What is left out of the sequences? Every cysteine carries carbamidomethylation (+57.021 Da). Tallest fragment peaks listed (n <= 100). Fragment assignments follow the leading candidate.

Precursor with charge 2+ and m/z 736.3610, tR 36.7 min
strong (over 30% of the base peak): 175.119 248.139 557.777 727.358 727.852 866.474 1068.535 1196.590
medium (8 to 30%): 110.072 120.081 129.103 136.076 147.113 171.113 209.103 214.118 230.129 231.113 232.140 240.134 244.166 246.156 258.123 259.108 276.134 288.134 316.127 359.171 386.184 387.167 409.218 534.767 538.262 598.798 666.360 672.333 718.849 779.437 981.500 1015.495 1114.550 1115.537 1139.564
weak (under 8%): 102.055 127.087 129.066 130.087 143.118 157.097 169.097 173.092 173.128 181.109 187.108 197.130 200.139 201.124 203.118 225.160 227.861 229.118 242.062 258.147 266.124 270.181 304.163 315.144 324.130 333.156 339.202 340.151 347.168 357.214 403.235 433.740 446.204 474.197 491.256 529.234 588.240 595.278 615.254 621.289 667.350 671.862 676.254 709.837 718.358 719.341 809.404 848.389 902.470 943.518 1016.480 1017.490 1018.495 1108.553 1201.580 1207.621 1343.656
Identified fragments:
175.119 → y(1) +R
246.156 → y(2) +A
409.218 → y(3) +Y
538.262 → y(4) +E
666.360 → y(5) +K
779.437 → y(6) +L
866.474 → y(7) +S
433.740 → y(7)++
981.500 → y(8) +D
491.256 → y(8)++
1068.535 → y(9) +S
534.767 → y(9)++
1139.564 → y(10) +A
1196.590 → y(11) +G
598.798 → y(11)++
1343.656 → y(12) +F
672.333 → y(12)++
276.134 → b(2) +QF
333.156 → b(3) +G
258.123 → b(2)-H2O
259.108 → b(2)-NH3
315.144 → b(3)-H2O
316.127 → b(3)-NH3
386.184 → b(4)-H2O
387.167 → b(4)-NH3
474.197 → b(5)-NH3
588.240 → b(6)-H2O
676.254 → b(7)-NH3
248.139 → a(2)
727.358 → parent-H2O++
727.852 → parent-NH3++
129.066 → internal GA
173.128 → internal SL-CO
201.124 → internal SL
240.134 → internal KE-H2O
258.147 → internal KE
102.055 → imm(E)
120.081 → imm(F)
136.076 → imm(Y)
Call: QFGASDSLKEYAR
Conf.: firm
Modifications: none; Elemental formula: C64H98N18O22; Precursor mass error: -1.9 ppm; Cleavages seen: 12 of 12; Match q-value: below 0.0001; Residues whose order the peaks leave open: none

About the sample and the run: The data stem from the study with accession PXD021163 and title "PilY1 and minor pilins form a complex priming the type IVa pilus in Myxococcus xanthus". Species sampled: Myxococcus xanthus DK 1622. Protease for the digest: trypsin. Acquisition instrument: Q Exactive.